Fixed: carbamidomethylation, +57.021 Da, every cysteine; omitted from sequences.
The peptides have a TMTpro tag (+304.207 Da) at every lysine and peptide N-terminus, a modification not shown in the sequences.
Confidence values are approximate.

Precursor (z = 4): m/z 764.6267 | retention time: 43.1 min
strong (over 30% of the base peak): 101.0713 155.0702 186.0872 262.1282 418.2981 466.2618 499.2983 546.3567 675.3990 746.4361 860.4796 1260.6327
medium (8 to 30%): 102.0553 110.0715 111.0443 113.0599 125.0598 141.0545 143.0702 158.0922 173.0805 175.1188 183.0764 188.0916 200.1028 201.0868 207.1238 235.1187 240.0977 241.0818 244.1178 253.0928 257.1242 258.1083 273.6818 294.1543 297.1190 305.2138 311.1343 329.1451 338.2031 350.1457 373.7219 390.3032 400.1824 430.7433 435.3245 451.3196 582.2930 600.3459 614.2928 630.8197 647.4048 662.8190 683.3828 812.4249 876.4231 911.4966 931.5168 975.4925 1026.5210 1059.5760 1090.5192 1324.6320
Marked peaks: [(101.07, "immonium Q"), (102.06, "immonium E"), (110.07, "immonium H"), (158.09, "y1-NH3"), (175.12, "y1"), (183.08, "internal EA-H2O"), (186.09, "internal AN"), (200.10, "internal AQ"), (201.09, "internal EA"), (207.12, "internal PH-CO"), (235.12, "internal PH"), (240.10, "internal QE-H2O"), (253.09, "internal HD"), (257.12, "internal ANA"), (258.11, "internal QE"), (305.21, "tag ion"), (311.13, "internal QEA-H2O"), (329.15, "internal QEA"), (350.15, "internal PHD"), (390.30, "a1"), (400.18, "internal AEQA"), (418.30, "b1"), (499.30, "y4"), (546.36, "b2"), (582.29, "y10-CH4SO^2"), (600.35, "y5"), (614.29, "y10^2"), (630.82, "y11-CH4SO^2"), (647.40, "a3"), (662.82, "y11^2"), (675.40, "b3"), (683.38, "y6-CH4SO"), (746.44, "b4"), (812.42, "y7-CH4SO"), (860.48, "b5"), (876.42, "y7"), (911.50, "y8-CH4SO"), (931.52, "b6"), (975.49, "y8"), (1026.52, "y9-CH4SO"), (1059.58, "b7"), (1090.52, "y9"), (1260.63, "y11-CH4SO"), (1324.63, "y11")]
Best match: LQEANAQLAEQACPHDVEM[+15.9949]TPVQR - very strong
Mods: oxidation on M19; Elemental formula: C121[13C]7H208N36[15N]2O44S2; Theoretical neutral mass: 3054.4824 Da; Error: -1.5 ppm; From protein: Lethal(2) giant larvae protein homolog 1 (LLGL1, Q15334); Protein positions: 685-708; Organism: Homo sapiens; Observed mass: 3054.478 Da; Stretches of unproven order: L8-C13, E18-M19, P21-Q23

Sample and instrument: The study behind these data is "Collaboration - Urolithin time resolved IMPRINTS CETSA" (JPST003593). Sample species: Homo sapiens. Conditions of this sample: strain: HEK293; material: cells; fraction: 2. For digestion, trypsin was used. Precursors were fragmented using HCD; instrument: Q Exactive.